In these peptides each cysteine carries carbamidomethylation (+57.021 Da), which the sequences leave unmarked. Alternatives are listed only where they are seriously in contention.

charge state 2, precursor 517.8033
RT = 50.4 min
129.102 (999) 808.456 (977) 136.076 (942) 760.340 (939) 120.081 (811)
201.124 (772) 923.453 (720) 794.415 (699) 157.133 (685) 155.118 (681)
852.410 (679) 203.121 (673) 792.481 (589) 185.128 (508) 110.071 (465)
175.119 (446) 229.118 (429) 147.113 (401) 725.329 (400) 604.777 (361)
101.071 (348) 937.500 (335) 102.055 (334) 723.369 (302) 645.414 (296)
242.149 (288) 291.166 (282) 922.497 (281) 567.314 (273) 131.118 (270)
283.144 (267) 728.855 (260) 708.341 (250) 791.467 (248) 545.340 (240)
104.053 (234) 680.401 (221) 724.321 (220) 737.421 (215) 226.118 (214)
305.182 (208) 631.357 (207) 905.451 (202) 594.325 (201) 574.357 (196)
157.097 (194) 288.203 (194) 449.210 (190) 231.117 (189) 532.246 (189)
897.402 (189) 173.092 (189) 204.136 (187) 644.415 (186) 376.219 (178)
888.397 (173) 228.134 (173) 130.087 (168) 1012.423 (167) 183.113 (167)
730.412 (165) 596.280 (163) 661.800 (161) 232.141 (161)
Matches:
1. KDFVEKIR: 90%
Molecular formula: C47H79N13O13 | Theoretical neutral mass: 1033.5920 Da | Error: +0.0 ppm | Intensity explained: 11% | Bonds covered: 4 of 7 | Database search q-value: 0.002
Annotation:
| m/z | ion |
|---|---|
| 120.081 | immonium F |
| 175.119 | y1+ |
| 102.055 | immonium E |
| 545.340 | y4+ |
| 226.118 | b2-H2O+ |
| 288.203 | y2+ |
| 644.415 | y5+ |
Probably co-isolated: IAEEAFATGK/2 at m/z 518.77, with y1+ 147.113, b2+ 185.128, y2+ 204.136, y3+ 305.182, y4+ 376.219, y6+ 594.325, y7+ 723.369, y8+ 852.410, y9+ 923.453

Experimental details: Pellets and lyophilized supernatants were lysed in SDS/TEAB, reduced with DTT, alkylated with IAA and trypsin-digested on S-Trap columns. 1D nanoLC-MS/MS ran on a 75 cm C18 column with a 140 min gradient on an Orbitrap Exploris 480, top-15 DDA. The digestion used trypsin. Run on Orbitrap Exploris 480, fragmented with HCD.